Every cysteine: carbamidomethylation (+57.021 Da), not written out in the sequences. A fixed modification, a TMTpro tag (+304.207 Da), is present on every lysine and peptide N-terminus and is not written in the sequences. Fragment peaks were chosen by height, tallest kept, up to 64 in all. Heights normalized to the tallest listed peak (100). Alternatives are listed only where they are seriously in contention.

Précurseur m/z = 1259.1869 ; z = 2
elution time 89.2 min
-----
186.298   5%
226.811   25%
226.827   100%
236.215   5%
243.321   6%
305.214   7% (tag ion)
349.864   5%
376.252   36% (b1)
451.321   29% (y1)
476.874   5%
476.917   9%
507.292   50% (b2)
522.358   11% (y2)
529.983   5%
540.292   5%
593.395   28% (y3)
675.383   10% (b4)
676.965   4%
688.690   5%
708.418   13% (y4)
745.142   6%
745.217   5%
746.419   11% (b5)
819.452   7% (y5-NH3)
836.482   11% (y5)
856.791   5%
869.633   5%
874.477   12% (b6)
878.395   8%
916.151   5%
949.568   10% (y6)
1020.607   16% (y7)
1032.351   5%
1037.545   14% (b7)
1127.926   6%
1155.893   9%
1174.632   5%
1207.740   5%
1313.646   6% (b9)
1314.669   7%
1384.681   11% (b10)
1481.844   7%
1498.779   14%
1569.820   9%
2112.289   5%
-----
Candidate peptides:
1. AMPAAQYFEAIALQDAAK	99%
Formula: C102[13C]14H183N23[15N]4O32S; Explained intensity: 50%; Bond coverage: 15 of 17; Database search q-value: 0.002; Protein: Disulfide interchange protein (Bd0789, Q6MPQ8); Location: 147-164; Observed mass: 2516.359 Da; Peptide ends: one end was not made by the enzyme

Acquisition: Proteins were subjected to digestion with trypsin. The mass spectrometer was Orbitrap Fusion Lumos.